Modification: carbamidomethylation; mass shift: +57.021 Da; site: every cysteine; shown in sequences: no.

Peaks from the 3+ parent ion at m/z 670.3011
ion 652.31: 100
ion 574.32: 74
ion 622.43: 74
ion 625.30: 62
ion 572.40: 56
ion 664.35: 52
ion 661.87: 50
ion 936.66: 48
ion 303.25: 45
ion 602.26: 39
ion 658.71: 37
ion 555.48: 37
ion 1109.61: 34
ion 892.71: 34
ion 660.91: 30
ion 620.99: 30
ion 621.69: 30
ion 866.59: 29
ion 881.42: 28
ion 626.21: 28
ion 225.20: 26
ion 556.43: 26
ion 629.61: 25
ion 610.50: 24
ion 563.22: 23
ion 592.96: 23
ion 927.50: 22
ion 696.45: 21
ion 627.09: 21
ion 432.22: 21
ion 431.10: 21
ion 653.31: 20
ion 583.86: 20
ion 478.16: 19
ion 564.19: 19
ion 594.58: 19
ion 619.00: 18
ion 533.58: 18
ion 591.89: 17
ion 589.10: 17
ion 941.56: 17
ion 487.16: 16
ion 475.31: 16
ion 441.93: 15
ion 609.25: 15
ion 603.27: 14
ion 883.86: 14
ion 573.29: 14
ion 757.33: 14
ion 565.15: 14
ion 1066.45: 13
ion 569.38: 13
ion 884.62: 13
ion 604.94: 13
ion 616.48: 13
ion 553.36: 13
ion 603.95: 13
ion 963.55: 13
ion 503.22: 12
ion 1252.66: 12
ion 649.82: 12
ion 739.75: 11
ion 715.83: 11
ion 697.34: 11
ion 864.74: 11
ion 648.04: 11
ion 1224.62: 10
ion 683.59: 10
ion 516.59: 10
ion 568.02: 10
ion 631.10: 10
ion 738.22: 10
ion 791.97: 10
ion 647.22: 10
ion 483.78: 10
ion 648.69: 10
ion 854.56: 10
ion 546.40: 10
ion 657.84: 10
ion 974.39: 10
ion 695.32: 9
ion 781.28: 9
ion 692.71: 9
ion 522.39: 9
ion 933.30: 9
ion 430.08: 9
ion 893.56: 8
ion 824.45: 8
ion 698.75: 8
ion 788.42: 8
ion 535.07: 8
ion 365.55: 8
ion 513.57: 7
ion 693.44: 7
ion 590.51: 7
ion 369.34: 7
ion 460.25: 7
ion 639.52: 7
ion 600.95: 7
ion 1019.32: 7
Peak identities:
| m/z | ion |
|---|---|
| 303.25 | y2 |
| 431.10 | y3 |
| 625.30 | y5 |
| 696.45 | y6 |
| 824.45 | y7 |
| 881.42 | y8 |
| 1066.45 | y10 |
| 1252.66 | y12 |
| 695.32 | y13 2+ |
| 892.71 | y18 2+ |
| 936.66 | y19 2+ |
| 369.34 | b4 |
| 563.22 | b6 |
| 757.33 | b8 |
| 692.71 | b15 2+ |
| 602.26 | b7-H2O |
| 664.35 | p-H2O 3+ |
| 603.27 | b7-H2O 13C |
| 626.21 | y5 13C |
| 697.34 | y6 13C |
Proposed peptide: HSGSGHGHGEGQGQAGHQQR 99%
Formula: C78H117N35O29
Intensity explained: 25%
Bond coverage: 13 of 19
Neutral mass: 2007.881 Da

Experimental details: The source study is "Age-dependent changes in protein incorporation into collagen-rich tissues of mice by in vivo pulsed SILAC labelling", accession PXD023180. The sample derives from Mus musculus. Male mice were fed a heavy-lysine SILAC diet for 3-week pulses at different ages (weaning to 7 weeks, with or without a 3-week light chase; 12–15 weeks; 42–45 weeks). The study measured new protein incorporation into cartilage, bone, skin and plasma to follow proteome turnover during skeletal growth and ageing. Recorded for this sample: treatment: pulsed SILAC heavy lysine diet. Cleaved with trypsin. Fragmented by CID. Low-resolution MS/MS; allow 0.5 m/z on fragment masses.